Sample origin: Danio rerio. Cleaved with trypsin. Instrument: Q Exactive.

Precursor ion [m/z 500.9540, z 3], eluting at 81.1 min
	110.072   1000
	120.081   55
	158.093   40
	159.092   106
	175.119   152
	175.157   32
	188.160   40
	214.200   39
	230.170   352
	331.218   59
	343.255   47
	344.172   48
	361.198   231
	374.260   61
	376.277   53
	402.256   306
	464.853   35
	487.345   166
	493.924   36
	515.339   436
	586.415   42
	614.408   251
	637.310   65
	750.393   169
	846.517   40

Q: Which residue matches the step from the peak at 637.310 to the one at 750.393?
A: Between the peaks lies a gap of 113.083, matching leucine or isoleucine (L/I), for which the residue mass is 113.084.

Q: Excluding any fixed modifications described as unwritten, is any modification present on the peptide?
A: Yes, list a TMT 6/10/11-plex tag on the N-terminus.

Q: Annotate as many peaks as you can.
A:
110.07: H immonium
120.08: F immonium
158.09: y1-NH3
159.09: W immonium
175.12: y1
230.17: tag ion
331.22: b1
344.17: y2-NH3
361.20: y2
374.26: a2
402.26: b2
487.35: a3
515.34: b3
586.42: a4
614.41: b4
637.31: y4
750.39: y5

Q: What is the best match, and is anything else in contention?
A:
1. (+229.16)-TAIVHLFEWR | 0.99

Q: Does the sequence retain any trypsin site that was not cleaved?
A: Zero missed sites.

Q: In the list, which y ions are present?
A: y1, y2, y4 and y5.